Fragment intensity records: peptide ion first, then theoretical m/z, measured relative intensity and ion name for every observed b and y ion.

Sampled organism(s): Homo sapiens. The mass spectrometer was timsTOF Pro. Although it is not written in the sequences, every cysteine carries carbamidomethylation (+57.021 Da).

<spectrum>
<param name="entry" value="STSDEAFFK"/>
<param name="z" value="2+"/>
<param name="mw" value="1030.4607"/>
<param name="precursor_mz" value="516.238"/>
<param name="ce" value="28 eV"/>
<peak_mz>294.181 391.146 441.250 641.329 756.356 843.388 944.436</peak_mz>
<h>0.747 0.862 0.988 0.988 1.000 0.724 0.712</h>
<label>"y2" "b4" "y3" "y5" "y6" "y7" "y8"</label>
</spectrum>

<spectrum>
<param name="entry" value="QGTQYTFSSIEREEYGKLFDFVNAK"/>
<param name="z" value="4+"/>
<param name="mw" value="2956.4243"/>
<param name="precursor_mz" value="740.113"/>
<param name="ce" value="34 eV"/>
<peak_mz>287.135 332.193 415.194 420.716 431.261 477.258 541.306 569.816 578.257 578.330 679.305 693.357 715.869 764.357 780.391 840.425 910.410 938.921 953.509 1000.437 1023.021 1066.537 1140.071 1242.564 1336.156</peak_mz>
<h>0.524 0.392 0.448 0.587 0.531 0.434 0.378 1.000 0.308 0.539 0.350 0.357 0.420 0.566 0.503 0.783 0.503 0.545 0.329 0.266 0.385 0.531 0.063 0.490 0.427</h>
<label>"b3" "y3" "b4" "y7 2+" "y4" "y8 2+" "y9 2+" "y10 2+" "b5" "y5" "b6" "y6" "y12 2+" "b13 2+" "y13 2+" "y7" "b15 2+" "b16 2+" "y8" "b9" "y17 2+" "y18 2+" "y19 2+" "b11" "y22 2+"</label>
</spectrum>

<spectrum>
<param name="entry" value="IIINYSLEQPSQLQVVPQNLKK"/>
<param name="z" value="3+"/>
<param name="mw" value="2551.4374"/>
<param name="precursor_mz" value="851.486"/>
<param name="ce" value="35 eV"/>
<peak_mz>340.259 454.302 617.366 704.398 727.446 739.938 803.967 826.515 868.489 925.583 968.547 1050.078</peak_mz>
<h>0.613 0.839 0.677 0.629 0.839 0.637 0.637 0.436 0.653 0.266 1.000 0.637</h>
<label>"b3" "b4" "b5" "b6" "y6" "y13 2+" "y14 2+" "y7" "y15 2+" "y8" "y17 2+" "y18 2+"</label>
</spectrum>

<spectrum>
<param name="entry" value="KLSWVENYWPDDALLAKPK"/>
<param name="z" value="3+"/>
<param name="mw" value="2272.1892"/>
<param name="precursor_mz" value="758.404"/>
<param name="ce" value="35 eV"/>
<peak_mz>244.166 258.152 329.218 372.261 428.269 443.298 485.782 510.761 515.298 534.308 556.382 603.801 614.366 627.348 652.327 669.466 708.880 740.503 743.409 767.354 802.873 830.422 855.530 857.452 859.415 970.557 1016.512 1020.515 1067.609 1206.594</peak_mz>
<h>0.459 0.291 0.286 0.132 0.473 0.800 0.400 0.514 0.354 1.000 0.623 0.332 0.195 0.618 0.241 0.604 0.273 0.309 0.232 0.655 0.300 0.268 0.191 0.432 0.405 0.323 0.500 0.350 0.577 0.209</h>
<label>"y2" "b4 2+" "b3" "y3" "y8 2+" "y4" "y9 2+" "b8 2+" "b4" "y10 2+" "y5" "b9 2+" "b5" "y11 2+" "b10 2+" "y6" "y12 2+" "y7" "b6" "b12 2+" "b13 2+" "y14 2+" "y8" "b7" "b14 2+" "y9" "y17 2+" "b8" "y10" "b9"</label>
</spectrum>

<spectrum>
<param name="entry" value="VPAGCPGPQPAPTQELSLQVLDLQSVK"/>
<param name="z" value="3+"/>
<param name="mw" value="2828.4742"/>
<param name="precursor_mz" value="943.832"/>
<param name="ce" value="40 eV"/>
<peak_mz>333.213 461.272 485.218 574.356 639.292 671.901 689.383 802.467 864.403 899.501 901.535 1029.594 1032.493 1471.837</peak_mz>
<h>0.672 0.483 0.241 0.689 0.190 0.078 0.569 0.586 0.707 1.000 0.354 0.224 1.000 0.198</h>
<label>"y3" "y4" "b5" "y5" "b7" "y12 2+" "y6" "y7" "b9" "y16 2+" "y8" "y9" "b11" "y13"</label>
</spectrum>

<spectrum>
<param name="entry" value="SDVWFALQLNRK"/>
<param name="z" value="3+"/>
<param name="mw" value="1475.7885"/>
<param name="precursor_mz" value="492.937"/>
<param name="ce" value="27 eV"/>
<peak_mz>203.066 265.674 386.245 417.257 421.764 488.214 495.298 530.341 588.338 637.872 658.399 695.385 771.484 842.521 989.589 1175.668</peak_mz>
<h>0.674 1.000 0.722 0.203 0.508 0.112 0.588 0.460 0.717 0.406 0.481 0.636 0.171 0.620 0.342 0.171</h>
<label>"b2" "y4 2+" "y6 2+" "y3" "y7 2+" "b4" "y8 2+" "y4" "y9 2+" "y10 2+" "y5" "y11 2+" "y6" "y7" "y8" "y9"</label>
</spectrum>